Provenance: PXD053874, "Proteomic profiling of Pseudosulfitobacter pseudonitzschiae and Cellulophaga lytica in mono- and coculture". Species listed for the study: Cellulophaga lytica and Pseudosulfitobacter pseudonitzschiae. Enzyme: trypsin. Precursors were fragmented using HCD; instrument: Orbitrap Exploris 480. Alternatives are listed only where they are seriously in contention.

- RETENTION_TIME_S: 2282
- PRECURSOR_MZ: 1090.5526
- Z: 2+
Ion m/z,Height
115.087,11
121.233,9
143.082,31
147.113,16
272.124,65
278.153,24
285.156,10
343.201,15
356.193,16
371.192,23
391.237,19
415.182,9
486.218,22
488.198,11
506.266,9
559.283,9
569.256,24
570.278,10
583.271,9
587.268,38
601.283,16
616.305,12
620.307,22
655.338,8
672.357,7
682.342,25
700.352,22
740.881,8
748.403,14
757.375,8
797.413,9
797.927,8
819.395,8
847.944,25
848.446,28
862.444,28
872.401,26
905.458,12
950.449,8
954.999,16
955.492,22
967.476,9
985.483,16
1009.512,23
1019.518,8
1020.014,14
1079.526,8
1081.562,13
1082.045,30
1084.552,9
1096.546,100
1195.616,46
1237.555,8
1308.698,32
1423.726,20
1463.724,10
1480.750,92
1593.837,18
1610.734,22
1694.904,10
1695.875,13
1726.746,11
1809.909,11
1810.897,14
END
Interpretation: AAEVDTLGDLVSFNKNDLMK
Confidence: 99%
Mods: none
Calculated mass: 2179.0831 Da
Precursor error: +3.5 ppm
Intensity explained: 83%
Cleavages seen: 18 of 19
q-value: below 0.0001
From protein: DNA-directed RNA polymerase subunit alpha (rpoA, F0RF18)
Residues: 276-295
Taxon: Cellulophaga lytica
Precursor neutral mass: 2179.091 Da
Fragment assignments: a2 at 115.09, b2 at 143.08, y1 at 147.11, b3 at 272.12, y2 at 278.15, a4 at 343.20, b4 at 371.19, y3 at 391.24, internal AEVD at 415.18, b5 at 486.22, y4 at 506.27, b6-H2O at 569.26, b6 at 587.27, y5 at 620.31, a7 at 672.36, b7-H2O at 682.34, b7 at 700.35, y13^2+ at 740.88, y6 at 748.40, b8 at 757.38, y14^2+ at 797.41, y15^2+ at 847.94, y15^2+ iso1 at 848.45, y7 at 862.44, b9 at 872.40, y16^2+ at 905.46, y17^2+ at 955.00, y17^2+ iso1 at 955.49, b10-H2O at 967.48, b10 at 985.48, y8 at 1009.51, y18^2+ at 1019.52, y18^2+ iso1 at 1020.01, y9-NH3 at 1079.53, parent-NH3^2+ at 1082.05, b11 at 1084.55, y9 at 1096.55, y10 at 1195.62, y11 at 1308.70, y12 at 1423.73, y13-NH3 at 1463.72, y13 at 1480.75, y14 at 1593.84, y16 at 1809.91, y16 iso1 at 1810.90
Looks chimeric with: LGNAVDPFETMNQFGPDATR, 2+, precursor 1090.51. Ions: b3 at 285.16, b4 at 356.19, y5 at 559.28, y6 at 616.31, y14 at 1610.73